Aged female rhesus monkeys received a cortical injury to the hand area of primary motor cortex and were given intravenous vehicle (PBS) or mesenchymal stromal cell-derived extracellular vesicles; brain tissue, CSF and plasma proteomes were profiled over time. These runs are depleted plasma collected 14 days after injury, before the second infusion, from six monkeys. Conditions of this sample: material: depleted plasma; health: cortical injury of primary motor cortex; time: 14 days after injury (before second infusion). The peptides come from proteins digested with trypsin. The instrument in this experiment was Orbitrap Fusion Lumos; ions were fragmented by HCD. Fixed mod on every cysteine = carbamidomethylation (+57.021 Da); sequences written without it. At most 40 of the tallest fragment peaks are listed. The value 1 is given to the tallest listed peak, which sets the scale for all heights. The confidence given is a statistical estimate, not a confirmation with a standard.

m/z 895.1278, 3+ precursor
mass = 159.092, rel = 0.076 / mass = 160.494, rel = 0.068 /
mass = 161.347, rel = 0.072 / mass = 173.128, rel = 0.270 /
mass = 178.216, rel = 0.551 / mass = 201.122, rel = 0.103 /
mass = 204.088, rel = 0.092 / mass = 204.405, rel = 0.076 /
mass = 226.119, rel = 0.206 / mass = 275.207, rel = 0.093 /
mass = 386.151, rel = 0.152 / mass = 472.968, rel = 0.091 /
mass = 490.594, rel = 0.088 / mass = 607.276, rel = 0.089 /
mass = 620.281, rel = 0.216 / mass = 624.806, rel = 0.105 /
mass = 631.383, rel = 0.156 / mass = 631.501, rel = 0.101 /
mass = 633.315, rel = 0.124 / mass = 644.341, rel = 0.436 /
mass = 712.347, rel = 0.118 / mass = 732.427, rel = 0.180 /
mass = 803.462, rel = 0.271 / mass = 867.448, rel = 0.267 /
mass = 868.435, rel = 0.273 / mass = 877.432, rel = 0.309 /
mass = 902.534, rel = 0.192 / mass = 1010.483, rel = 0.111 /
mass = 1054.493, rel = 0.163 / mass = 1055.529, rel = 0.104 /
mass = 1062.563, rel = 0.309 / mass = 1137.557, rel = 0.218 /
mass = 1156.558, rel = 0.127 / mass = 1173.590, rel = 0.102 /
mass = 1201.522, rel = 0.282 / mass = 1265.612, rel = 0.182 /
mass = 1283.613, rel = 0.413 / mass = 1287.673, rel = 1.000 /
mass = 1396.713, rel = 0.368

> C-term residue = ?
It is lysine (K).

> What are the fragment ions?
mz,ion
275.207,y2 +KK
631.383,y5 +DQL
732.427,y6 +T
803.462,y7 +A
902.534,y8 +V
1062.563,y9 +C
1287.673,y11 +PQ
644.341,y11 2+
201.122,b2 +SI
712.347,b6
868.435,b8 +GV
1283.613,b11 +WTQ
1396.713,b12 +L
1173.590,y10-NH3
1137.557,b10-H2O
1265.612,b11-H2O
633.315,b11-H2O 2+
173.128,a2
226.119,int PQ
386.151,int PQC
159.092,W immonium

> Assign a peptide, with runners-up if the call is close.
SITCIHGVWTQLPQCVATDQLKK
Confidence: confident, 99%

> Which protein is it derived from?
Complement factor H (CFH, H9H3P6), residues 730 to 752 (other genes whose proteins hold it: 1).